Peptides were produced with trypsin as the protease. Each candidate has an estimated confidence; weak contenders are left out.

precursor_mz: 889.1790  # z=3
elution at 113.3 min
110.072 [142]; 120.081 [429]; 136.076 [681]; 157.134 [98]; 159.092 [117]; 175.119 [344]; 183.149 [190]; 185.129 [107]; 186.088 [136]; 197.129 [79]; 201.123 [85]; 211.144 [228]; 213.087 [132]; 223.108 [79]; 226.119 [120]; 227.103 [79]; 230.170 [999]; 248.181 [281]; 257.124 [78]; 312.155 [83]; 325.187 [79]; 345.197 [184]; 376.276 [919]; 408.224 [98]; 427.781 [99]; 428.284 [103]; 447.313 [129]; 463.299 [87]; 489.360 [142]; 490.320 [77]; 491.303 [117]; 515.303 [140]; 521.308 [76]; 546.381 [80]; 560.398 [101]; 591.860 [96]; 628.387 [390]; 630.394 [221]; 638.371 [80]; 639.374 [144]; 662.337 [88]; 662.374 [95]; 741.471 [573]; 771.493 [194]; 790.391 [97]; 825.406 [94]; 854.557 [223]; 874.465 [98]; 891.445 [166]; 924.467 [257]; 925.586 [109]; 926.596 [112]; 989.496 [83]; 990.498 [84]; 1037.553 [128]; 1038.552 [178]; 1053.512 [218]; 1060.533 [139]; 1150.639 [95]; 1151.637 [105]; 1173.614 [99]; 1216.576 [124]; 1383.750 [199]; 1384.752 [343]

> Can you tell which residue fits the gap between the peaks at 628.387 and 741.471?
gap=113.084; residue=leucine or isoleucine (L/I); residue mass=113.084

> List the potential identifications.
[TMT6plex]-DLGLLLAANATPLIADEDIAGLTR
Match confidence: 90%
Other candidates: none

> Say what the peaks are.
175.119 is y1 | 630.394 is y6 | 874.465 is y8 | 989.496 is y9 | 1060.533 is y10 | 1173.614 is y11 | 1383.750 is y13 | 345.197 is b1 | 515.303 is b3 | 628.387 is b4 | 741.471 is b5 | 854.557 is b6 | 925.586 is b7 | 257.124 is internal AAN | 230.170 is tag ion | 926.596 is b7 iso1 | 990.498 is y9 iso1

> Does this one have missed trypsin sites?
It has none.

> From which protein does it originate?
histidine kinase (nblS, Q8RQ68), residues 62 to 85 (shared; other genes: 1).

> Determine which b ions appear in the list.
b1, b3, b4, b5, b6 and b7.

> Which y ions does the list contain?
y1, y6, y8, y9, y10, y11 and y13.